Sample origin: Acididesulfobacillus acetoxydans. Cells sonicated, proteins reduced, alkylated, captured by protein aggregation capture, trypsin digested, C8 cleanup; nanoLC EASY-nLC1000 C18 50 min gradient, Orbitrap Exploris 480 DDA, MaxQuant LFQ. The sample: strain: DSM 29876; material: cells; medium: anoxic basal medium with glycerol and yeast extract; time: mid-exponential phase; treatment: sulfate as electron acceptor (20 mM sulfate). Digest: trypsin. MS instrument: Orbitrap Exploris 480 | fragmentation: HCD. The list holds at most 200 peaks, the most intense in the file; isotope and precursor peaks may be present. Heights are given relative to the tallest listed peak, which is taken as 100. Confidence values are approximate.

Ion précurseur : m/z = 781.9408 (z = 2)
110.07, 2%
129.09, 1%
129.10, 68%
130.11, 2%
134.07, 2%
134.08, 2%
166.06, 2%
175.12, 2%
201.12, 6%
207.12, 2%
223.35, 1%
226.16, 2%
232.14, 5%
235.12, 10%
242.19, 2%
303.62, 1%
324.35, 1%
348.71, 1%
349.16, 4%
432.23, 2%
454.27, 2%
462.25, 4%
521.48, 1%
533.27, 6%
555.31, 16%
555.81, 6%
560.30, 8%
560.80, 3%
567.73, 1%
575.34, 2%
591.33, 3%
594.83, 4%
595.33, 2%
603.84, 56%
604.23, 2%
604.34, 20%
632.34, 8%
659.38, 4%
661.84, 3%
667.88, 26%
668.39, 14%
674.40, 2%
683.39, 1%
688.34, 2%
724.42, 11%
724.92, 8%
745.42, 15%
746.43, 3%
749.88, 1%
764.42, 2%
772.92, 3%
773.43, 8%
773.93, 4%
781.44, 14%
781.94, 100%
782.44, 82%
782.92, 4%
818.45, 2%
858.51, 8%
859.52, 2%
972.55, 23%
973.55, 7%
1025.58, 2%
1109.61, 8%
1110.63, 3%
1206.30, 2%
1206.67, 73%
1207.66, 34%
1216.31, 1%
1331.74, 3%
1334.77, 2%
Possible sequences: {"DIKPHNILVTAEGR": "99%"}
Modifications: none
Theoretical neutral mass: 1561.8576 Da
Error: +6.0 ppm
Backbone bonds with an ion: 11 of 13
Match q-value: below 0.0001
Observed mass: 1561.867 Da
Order taken from the database: T10-E12
Annotated peaks:
110.07,Imm-H
175.12,y1
201.12,a2
207.12,PH-CO internal
226.16,KP internal
232.14,y2
235.12,PH internal
242.19,IK internal
349.16,PHN internal
454.27,b4
462.25,PHNI internal
533.27,y5
555.31,y10++
555.81,y10++ iso1
575.34,PHNIL internal
591.33,b5
594.83,y11-H2O++
595.33,y11-H2O++ iso1
603.84,y11++
604.34,y11++ iso1
632.34,y6
667.88,y12++
668.39,y12++ iso1
674.40,PHNILV internal
688.34,b6-NH3
724.42,y13++
724.92,y13++ iso1
745.42,y7
746.43,y7 iso1
773.43,parent-NH3++
773.93,parent-NH3++ iso1
781.94,parent++
782.44,parent++ iso1
818.45,b7
858.51,y8
972.55,y9
973.55,y9 iso1
1109.61,y10
1206.67,y11
1207.66,y11 iso1
1331.74,b12
1334.77,y12